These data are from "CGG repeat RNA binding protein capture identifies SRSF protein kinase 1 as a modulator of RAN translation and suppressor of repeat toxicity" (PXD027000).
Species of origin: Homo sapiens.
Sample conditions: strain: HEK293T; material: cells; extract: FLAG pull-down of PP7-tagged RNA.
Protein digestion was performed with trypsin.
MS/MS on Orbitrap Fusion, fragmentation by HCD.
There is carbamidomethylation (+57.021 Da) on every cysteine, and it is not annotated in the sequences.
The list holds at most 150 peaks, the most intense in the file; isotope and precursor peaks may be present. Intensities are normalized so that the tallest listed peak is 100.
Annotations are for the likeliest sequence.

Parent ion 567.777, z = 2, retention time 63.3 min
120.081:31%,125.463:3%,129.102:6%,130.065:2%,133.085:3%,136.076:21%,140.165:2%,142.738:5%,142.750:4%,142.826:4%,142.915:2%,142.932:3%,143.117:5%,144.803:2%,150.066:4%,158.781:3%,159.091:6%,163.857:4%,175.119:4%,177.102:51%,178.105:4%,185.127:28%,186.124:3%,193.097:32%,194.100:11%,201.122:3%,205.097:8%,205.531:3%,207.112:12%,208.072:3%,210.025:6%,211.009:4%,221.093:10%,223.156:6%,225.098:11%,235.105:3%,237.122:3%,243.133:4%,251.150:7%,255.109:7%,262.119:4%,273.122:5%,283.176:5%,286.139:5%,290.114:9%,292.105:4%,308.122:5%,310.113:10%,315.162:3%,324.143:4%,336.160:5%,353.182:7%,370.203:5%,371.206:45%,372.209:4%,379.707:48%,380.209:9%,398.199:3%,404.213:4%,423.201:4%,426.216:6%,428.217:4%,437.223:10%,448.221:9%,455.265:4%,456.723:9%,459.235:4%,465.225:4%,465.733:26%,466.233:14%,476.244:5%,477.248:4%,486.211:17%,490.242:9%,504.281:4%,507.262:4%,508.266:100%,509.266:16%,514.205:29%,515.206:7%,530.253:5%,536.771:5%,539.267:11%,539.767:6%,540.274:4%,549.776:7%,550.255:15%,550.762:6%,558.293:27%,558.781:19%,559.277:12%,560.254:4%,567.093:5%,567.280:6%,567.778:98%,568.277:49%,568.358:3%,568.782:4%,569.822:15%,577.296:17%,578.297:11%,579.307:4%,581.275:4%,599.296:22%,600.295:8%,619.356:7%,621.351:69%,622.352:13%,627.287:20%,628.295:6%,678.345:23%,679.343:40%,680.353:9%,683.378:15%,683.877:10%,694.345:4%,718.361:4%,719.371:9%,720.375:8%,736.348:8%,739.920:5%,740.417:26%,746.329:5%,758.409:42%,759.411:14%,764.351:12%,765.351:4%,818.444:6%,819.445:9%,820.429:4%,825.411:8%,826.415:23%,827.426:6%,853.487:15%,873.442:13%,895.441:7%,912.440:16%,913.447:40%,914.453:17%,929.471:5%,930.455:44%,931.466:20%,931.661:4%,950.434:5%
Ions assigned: 185.127 is y1; 371.206 is y2; 508.266 is y3; 621.351 is y4; 758.409 is y5; 379.707 is y5++; 873.442 is y6; 437.223 is y6++; 930.455 is y7; 465.733 is y7++; 539.267 is y8++; 205.097 is b2; 262.119 is b3; 514.205 is b5; 627.287 is b6; 764.351 is b7; 950.434 is b8; 428.217 is y6-H2O++; 912.440 is y7-H2O; 456.723 is y7-H2O++; 746.329 is b7-H2O; 177.102 is a2; 486.211 is a5; 599.296 is a6; 736.348 is a7; 567.778 is p++; 223.156 is internal HI-CO; 251.150 is internal HI; 310.113 is internal GDH; 324.143 is internal HW; 423.201 is internal GDHI; 120.081 is imm. F; 159.091 is imm. W; 178.105 is a2 13C; 372.209 is y2 13C; 380.209 is y5++ 13C; 466.233 is y7++ 13C; 509.266 is y3 13C; 515.206 is b5 13C; 539.767 is y8++ 13C; 540.274 is y8++ 13C2; 568.277 is p++ 13C; 568.782 is p++ 13C2; 600.295 is a6 13C; 622.352 is y4 13C; 628.295 is b6 13C; 759.411 is y5 13C; 765.351 is b7 13C; 931.466 is y7 13C
Match: GFGDHIHWR[+10.0083]
Match confidence: 0.99
Modifications: a heavy SILAC label on R9
Formula: C46[13C]6H69N13[15N]4O12
Share of listed intensity explained: 56%
Bond coverage: 8 of 8
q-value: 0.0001
Protein: Thioredoxin domain-containing protein 12 (TXNDC12, O95881)
Location: 33-41
Residues the ladder does not order: none